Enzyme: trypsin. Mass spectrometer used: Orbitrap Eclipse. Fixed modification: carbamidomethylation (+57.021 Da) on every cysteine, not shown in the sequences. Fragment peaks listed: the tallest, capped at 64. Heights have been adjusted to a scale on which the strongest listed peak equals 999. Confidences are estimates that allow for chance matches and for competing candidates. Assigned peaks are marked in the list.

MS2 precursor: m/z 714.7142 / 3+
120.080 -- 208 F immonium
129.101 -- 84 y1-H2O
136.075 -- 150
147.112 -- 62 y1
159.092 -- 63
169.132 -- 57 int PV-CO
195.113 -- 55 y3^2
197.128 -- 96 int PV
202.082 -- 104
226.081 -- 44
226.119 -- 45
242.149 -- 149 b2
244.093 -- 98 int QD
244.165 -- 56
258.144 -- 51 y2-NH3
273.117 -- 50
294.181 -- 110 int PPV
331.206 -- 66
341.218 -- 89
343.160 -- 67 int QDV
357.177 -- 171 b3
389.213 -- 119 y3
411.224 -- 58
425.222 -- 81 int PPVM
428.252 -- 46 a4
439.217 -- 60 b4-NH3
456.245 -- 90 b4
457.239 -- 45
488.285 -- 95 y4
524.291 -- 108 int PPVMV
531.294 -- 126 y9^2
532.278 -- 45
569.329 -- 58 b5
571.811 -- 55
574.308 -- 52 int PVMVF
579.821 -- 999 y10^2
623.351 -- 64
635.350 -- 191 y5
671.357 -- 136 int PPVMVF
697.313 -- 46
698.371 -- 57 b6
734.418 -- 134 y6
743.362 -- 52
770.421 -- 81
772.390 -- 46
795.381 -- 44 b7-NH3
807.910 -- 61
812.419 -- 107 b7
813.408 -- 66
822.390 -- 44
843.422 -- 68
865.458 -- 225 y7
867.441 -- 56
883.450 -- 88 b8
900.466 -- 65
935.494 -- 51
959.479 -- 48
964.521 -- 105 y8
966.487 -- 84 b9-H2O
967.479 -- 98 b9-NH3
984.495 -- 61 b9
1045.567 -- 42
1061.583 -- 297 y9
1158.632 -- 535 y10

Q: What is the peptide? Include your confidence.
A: LQDVLENATPPVMVFVNQK
Match confidence: 99%